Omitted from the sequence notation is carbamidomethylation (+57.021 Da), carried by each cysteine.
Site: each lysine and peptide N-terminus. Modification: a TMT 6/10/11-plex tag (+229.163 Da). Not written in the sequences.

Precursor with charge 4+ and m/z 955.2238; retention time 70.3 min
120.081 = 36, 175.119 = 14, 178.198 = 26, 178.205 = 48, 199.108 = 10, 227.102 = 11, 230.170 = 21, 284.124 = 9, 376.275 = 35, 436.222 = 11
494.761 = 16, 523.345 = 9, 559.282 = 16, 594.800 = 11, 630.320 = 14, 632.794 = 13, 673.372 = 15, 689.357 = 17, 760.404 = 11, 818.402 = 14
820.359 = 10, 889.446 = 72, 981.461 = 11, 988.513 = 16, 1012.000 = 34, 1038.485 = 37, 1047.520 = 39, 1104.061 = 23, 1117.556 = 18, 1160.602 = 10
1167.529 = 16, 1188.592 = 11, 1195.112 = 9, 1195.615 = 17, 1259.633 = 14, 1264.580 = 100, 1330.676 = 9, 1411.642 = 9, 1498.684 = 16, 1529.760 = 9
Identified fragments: 175.119: y1 +R, 689.357: y6, 818.402: y7 +E, 981.461: y8 +Y, 1038.485: y9 +G, 1167.529: y10 +E, 1264.580: y11 +P, 632.794: y11^2+, 1411.642: y12 +F, 1498.684: y13 +S, 673.372: b5, 760.404: b6 +S, 889.446: b7 +E, 988.513: b8 +V, 1117.556: b9 +E, 1188.592: b10 +A, 1259.633: b11 +A, 1330.676: b12 +A, 1529.760: b14 +QA, 1012.000: b19^2+, 1047.520: b20^2+ +A, 1104.061: b21^2+ +I, 1160.602: b22^2+ +L, 1195.112: b23-H2O^2+, 1195.615: b23-NH3^2+, 199.108: internal PE-CO, 227.102: internal PE, 284.124: internal PEG, 120.081: immonium F, 230.170: intact tag
Assignment: VTAGDSEVEAAAQAAGIHDAILSFPEGYETQVGER - 99%
Elemental formula: C162[13C]4H258N43[15N]O59 | Calculated monoisotopic mass: 3816.8645 Da | Source protein: ATP-binding cassette sub-family B member 6 (Abcb6, Q9DC29) | Residues: 689-723 | Organism: Mus musculus

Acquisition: Taxon: Mus musculus. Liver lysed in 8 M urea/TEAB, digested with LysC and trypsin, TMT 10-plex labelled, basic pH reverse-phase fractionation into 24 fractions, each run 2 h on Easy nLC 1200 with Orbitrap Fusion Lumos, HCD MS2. Sample details: run type: fraction series; material: liver; genotype: Hlcs floxed; time: 24 h fasted; tmt mix: eGFP-injected control and iCre-injected Hlcs liver knockout; fraction: 15. Digestion: trypsin. Precursors were fragmented using HCD; instrument: Orbitrap Fusion Lumos.